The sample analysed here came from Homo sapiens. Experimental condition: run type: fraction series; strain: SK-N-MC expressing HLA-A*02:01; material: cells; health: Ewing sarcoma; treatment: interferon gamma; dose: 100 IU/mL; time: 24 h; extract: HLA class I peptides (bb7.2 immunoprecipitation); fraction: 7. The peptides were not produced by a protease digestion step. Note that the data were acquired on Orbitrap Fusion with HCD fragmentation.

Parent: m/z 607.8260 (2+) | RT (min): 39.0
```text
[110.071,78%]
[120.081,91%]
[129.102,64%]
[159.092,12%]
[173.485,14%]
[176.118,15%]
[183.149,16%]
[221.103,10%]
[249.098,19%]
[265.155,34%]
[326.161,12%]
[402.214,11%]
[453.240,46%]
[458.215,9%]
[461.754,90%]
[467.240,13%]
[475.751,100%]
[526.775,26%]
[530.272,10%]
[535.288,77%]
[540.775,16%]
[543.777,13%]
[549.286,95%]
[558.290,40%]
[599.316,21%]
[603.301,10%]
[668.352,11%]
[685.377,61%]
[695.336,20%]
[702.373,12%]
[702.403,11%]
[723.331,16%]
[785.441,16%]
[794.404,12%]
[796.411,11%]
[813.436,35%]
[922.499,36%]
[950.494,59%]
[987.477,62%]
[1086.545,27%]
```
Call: KVWRDQHFV
Confidence: very high
Modifications: none; Precursor error: +1.5 ppm; Matched intensity: 62%; Bonds covered: 6 of 8; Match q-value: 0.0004; Source protein: Transferrin receptor protein 1 (TFRC, P02786); Protein's organism: Homo sapiens; Measured neutral mass: 1213.637 Da; Residues whose order the peaks leave open: W3-D5
Peak labels: 265.155 -> y2 | 402.214 -> y3 | 530.272 -> y4 | 987.477 -> y7 | 1086.545 -> y8 | 543.777 -> y8++ | 685.377 -> b5 | 813.436 -> b6 | 950.494 -> b7 | 475.751 -> b7++ | 549.286 -> b8++ | 668.352 -> b5-NH3 | 796.411 -> b6-NH3 | 467.240 -> b7-NH3++ | 540.775 -> b8-NH3++ | 785.441 -> a6 | 922.499 -> a7 | 599.316 -> p-NH3++ | 458.215 -> internal WRD | 110.071 -> immonium H | 120.081 -> immonium F | 159.092 -> immonium W